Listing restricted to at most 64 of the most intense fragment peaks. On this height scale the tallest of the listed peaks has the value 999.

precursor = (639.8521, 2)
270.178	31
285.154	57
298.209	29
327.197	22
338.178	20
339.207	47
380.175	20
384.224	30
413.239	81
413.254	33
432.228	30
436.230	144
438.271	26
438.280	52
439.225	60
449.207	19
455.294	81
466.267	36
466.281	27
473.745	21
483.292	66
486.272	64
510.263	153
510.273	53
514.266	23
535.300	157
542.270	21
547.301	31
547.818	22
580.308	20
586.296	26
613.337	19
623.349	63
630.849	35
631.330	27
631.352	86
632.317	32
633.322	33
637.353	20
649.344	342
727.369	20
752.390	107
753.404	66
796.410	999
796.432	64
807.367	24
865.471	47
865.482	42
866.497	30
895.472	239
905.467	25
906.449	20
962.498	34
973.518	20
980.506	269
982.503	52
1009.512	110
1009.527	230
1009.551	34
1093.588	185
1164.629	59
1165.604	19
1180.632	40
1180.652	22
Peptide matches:
#1 VGLNVFNVFNR, 99%
Chemical formula: C59H91N17O15
Calculated monoisotopic mass: 1277.6881 Da
Share of listed intensity explained: 52%
Backbone bonds with an ion: 6 of 10
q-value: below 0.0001
Assigned peaks: 796.410 -> y6, 649.344 -> y5, 895.472 -> y7, 1009.527 -> y8, 535.300 -> y4, 436.230 -> y3, 455.294 -> a5, 483.292 -> b5, 285.154 -> internal GLN, 466.267 -> b5-17, 630.849 -> precursor-18^2+, 632.317 -> y5-17, 270.178 -> b3, 384.224 -> b4, 631.330 -> precursor-17^2+, 727.369 -> b7-17, 973.518 -> b9-17, 613.337 -> b6-17
Likely interfering peptide: LALDLEIATYR, charge 2, m/z 639.36; its peaks: 413.239 -> b4, 510.263 -> y4, 623.349 -> y5, 752.390 -> y6, 865.482 -> y7, 980.506 -> y8, 1093.588 -> y9, 1164.629 -> y10

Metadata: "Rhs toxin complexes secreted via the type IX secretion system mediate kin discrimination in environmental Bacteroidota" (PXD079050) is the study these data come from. The sample was obtained from Chryseobacterium nematophagum. Experimental condition: material: culture supernatant (secreted proteins); genotype: wild type; time: overnight culture; extract: TCA precipitation. Cleaved with trypsin. MS/MS acquired on timsTOF HT.